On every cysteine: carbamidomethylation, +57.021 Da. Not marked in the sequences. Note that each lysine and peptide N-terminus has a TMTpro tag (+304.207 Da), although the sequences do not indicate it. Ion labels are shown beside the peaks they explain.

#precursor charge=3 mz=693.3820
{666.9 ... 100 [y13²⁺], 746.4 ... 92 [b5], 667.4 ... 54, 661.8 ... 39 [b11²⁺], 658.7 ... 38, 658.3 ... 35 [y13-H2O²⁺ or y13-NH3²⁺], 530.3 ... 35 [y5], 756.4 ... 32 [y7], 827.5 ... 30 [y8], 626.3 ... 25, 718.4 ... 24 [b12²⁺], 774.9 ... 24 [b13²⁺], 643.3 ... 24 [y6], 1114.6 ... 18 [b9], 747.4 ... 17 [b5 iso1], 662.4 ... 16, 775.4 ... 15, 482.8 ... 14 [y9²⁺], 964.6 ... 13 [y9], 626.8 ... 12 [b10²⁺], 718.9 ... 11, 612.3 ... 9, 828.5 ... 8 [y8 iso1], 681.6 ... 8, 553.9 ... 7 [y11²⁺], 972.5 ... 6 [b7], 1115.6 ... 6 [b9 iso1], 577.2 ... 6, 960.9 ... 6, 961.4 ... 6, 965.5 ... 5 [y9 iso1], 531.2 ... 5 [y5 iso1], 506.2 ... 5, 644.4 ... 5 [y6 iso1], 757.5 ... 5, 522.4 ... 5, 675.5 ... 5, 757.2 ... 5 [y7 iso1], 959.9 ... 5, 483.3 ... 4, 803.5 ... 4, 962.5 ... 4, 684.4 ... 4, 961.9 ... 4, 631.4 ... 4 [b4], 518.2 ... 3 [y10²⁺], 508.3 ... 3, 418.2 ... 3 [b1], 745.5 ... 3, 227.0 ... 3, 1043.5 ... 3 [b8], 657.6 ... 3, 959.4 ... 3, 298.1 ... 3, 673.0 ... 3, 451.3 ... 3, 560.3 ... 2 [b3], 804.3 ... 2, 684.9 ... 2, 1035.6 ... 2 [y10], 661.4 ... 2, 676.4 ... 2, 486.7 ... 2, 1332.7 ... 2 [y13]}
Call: LAAADPEAAHAILPSNGR
Confidence: near certain
Mods: only the fixed ones; Molecular formula: C84[13C]7H149N25[15N]2O28; Calculated monoisotopic mass: 2077.1241 Da; Mass error: +0.0 ppm; Intensity explained: 68%; Cleavages seen: 11 of 17; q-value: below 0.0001; Neutral mass: 2077.124 Da

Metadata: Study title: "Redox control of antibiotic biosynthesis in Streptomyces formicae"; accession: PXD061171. Organism(s): Streptomyces formicae. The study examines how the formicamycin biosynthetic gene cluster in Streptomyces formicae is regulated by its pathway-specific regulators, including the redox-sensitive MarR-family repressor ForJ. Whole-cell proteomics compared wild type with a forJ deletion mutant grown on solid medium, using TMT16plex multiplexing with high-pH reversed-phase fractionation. The sample: material: whole-cell biomass; medium: SFM agar; time: 5 days growth. Proteolysis was carried out with trypsin. Instrument and fragmentation method: Orbitrap Eclipse, CID. Expect fragment mass errors of up to 0.5 m/z.